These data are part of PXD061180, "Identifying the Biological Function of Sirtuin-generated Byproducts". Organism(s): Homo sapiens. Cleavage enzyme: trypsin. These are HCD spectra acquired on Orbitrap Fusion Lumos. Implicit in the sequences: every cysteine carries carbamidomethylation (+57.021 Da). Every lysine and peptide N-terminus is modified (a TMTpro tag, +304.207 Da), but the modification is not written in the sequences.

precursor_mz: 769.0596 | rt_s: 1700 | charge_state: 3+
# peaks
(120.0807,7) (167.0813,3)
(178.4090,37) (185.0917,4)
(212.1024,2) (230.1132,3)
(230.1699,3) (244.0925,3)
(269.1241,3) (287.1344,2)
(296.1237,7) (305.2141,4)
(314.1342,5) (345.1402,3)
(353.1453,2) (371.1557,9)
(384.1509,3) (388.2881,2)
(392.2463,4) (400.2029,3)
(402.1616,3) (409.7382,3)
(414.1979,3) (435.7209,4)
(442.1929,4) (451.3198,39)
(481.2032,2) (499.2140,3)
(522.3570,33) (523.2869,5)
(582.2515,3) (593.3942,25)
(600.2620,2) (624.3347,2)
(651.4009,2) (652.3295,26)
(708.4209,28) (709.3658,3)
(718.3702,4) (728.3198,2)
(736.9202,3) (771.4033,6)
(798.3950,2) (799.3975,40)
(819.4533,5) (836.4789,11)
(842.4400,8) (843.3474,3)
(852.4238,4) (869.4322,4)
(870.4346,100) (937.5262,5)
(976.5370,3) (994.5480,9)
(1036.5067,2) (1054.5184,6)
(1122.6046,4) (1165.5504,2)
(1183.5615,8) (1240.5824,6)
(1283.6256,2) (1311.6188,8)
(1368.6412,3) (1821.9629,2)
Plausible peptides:
  SMEFAPSEGAGTQDAAK, high, 99%
Calculated mass: 2304.1553 Da; Explained intensity: 85%; Backbone bonds with an ion: 15 of 16; Species: Homo sapiens; Order taken from the database: P6-S7
Peak labels:
120.0807 → imm F
167.0813 → internal PS-H2O
185.0917 → internal PS
212.1024 → internal TQ-H2O
230.1132 → internal TQ
244.0925 → internal QD
269.1241 → internal GTQ-H2O
287.1344 → internal GTQ
296.1237 → internal PSE-H2O
305.2141 → whole tag
314.1342 → internal PSE
345.1402 → internal TQD
371.1557 → internal PSEG
392.2463 → b1
402.1616 → internal GTQD
409.7382 → y5-H2O(2+)
442.1929 → internal PSEGA
451.3198 → y1
499.2140 → internal PSEGAG
522.3570 → y2
523.2869 → b2
593.3942 → y3
624.3347 → a3
652.3295 → b3
708.4209 → y4
709.3658 → y12-H2O(2+)
718.3702 → y12(2+)
771.4033 → a4
799.3975 → b4
819.4533 → y5-NH3
836.4789 → y5
842.4400 → a5
852.4238 → b5-H2O
870.4346 → b5
937.5262 → y6
976.5370 → y7-H2O
994.5480 → y7
1036.5067 → b7-H2O
1054.5184 → b7
1122.6046 → y9
1165.5504 → b8-H2O
1183.5615 → b8
1240.5824 → b9
1283.6256 → a10
1311.6188 → b10
1368.6412 → b11